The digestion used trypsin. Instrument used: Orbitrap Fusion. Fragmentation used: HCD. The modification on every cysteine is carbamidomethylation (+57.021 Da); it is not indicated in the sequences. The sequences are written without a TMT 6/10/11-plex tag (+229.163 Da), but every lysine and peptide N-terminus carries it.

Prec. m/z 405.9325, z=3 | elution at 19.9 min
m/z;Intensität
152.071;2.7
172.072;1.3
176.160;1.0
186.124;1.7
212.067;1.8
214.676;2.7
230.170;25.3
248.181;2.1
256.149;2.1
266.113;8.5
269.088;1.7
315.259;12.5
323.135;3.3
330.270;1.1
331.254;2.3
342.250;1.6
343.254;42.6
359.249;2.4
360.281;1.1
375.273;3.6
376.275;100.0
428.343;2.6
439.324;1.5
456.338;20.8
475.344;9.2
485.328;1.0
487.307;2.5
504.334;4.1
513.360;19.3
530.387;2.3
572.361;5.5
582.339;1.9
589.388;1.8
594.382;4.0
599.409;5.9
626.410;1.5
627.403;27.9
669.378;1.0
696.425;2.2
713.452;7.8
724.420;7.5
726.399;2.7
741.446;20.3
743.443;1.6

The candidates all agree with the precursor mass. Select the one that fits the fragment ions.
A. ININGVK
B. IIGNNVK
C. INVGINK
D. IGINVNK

Answer: B

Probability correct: 0.99
Peak annotations:
376.275: y1
475.344: y2
589.388: y3
343.254: b1
456.338: b2
513.360: b3
627.403: b4
741.446: b5
359.249: y1-17
572.361: y3-17
724.420: b5-17
315.259: a1
428.343: a2
599.409: a4
713.452: a5
172.072: internal GN
230.170: intact tag